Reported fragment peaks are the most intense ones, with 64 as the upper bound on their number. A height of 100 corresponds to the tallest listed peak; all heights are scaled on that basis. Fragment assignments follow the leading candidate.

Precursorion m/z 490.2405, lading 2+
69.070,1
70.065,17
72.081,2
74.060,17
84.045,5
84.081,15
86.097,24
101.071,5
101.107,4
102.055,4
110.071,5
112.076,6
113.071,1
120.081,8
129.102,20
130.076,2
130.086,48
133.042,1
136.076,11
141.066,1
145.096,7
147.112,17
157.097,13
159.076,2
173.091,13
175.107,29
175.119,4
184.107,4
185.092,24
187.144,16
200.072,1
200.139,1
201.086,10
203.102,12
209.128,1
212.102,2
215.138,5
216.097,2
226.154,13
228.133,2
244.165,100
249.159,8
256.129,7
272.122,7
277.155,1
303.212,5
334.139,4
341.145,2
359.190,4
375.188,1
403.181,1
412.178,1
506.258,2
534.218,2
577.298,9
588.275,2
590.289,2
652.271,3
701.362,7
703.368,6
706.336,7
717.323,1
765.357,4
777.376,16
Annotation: 147.11: y1 +K, 244.17: y2 +P, 359.19: y3 +D, 506.26: y4 +F, 577.30: y5 +A, 706.34: y6 +E, 777.38: y7 +A, 203.10: b2 +TT, 403.18: b4 +AE, 129.10: y1-H2O, 130.09: y1-NH3, 226.15: y2-H2O, 185.09: b2-H2O, 256.13: b3-H2O, 74.06: a1, 175.11: a2, 375.19: a4, 145.10: TA-CO internal, 173.09: TA internal, 201.09: AE internal, 272.12: AEA internal, 334.14: AFD internal, 70.07: imm P, 84.05: imm E-H2O, 84.08: imm K-NH3, 101.11: imm K, 102.06: imm E, 120.08: imm F
ID: TTAEAFDPK, 99%
Modifications: none
Chemical formula: C43H66N10O16
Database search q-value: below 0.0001
Measured neutral mass: 978.466 Da

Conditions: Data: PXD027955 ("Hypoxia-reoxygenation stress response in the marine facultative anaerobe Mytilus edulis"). Sample origin: Mytilus edulis. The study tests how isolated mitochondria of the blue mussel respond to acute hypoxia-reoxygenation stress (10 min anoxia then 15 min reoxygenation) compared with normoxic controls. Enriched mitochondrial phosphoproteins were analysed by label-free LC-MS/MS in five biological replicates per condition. Conditions of this sample: material: digestive gland mitochondria; extract: phosphoprotein enrichment; treatment: normoxic control. Digestion: trypsin. Spectra were acquired on Q Exactive.